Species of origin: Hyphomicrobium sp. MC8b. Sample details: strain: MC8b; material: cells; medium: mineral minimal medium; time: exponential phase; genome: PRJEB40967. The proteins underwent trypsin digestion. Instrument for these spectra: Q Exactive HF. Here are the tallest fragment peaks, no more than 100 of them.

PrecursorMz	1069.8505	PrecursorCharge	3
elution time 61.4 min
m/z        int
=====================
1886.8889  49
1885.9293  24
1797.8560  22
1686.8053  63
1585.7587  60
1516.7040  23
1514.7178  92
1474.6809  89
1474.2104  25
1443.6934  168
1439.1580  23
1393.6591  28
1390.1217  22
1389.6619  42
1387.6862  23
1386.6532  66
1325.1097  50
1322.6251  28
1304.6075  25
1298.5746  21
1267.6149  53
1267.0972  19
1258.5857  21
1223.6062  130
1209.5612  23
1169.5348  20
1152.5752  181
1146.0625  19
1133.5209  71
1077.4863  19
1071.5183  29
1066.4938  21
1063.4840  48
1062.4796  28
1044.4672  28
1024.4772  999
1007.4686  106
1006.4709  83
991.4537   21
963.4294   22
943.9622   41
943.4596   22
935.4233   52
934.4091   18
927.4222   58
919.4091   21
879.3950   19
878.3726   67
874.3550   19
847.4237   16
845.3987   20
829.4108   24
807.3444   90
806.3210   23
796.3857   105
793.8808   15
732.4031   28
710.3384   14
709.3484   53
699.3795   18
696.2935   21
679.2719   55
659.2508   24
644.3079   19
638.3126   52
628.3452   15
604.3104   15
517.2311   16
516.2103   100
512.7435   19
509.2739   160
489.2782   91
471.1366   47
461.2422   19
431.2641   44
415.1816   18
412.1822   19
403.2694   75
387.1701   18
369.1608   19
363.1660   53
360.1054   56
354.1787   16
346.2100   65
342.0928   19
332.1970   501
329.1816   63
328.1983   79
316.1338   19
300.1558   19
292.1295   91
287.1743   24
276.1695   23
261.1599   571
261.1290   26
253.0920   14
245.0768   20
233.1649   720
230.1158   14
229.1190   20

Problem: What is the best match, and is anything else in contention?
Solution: FIAVEDDEFKQAQTAAGYAKPMSAEYQAK - 99%

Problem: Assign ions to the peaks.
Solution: 229.12 -> internal VE, 230.12 -> internal QT, 233.16 -> a2+, 245.08 -> internal ED, 261.16 -> b2+, 276.17 -> internal FK, 292.13 -> internal YQ, 300.16 -> internal AVE, 316.13 -> internal PMS, 328.20 -> y3-H2O+, 329.18 -> y3-NH3+, 332.20 -> b3+, 342.09 -> internal EDD-H2O, 346.21 -> y3+, 360.11 -> internal EDD, 363.17 -> internal YQA, 387.17 -> internal PMSA, 403.27 -> a4+, 415.18 -> internal AVED, 431.26 -> b4+, 509.27 -> y4+, 512.74 -> y9++, 516.21 -> internal PMSAE, 638.31 -> y5+, 679.27 -> internal PMSAEY, 709.35 -> y6+, 796.39 -> y7+, 847.42 -> b15++, 919.41 -> b8+, 927.42 -> y8+, 943.46 -> y18++, 943.96 -> y18++ 13C, 1006.47 -> y9-H2O+, 1007.47 -> y19++, 1024.48 -> y9+, 1066.49 -> b9+, 1071.52 -> y20++, 1152.58 -> y10+, 1223.61 -> y11+, 1258.59 -> y23-NH3++, 1267.10 -> y23++, 1304.61 -> b11-H2O+, 1322.63 -> b11+, 1386.65 -> y12+, 1393.66 -> b12+, 1443.69 -> y13+, 1474.21 -> y27++, 1514.72 -> y14+, 1585.76 -> y15+, 1686.81 -> y16+, 1797.86 -> y17-NH3+, 1885.93 -> y18+

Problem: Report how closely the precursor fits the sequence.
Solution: Theory gives m/z 1069.8483; the error is then +2.1 ppm.

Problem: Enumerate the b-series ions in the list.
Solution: b2, b3, b4, b8, b9, b11, b12 and b15.

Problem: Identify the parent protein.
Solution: NAD(P) transhydrogenase subunit alpha part 1 (HYPDE_36753, N0B9X7, Hyphomicrobium denitrificans), residues 212 to 240.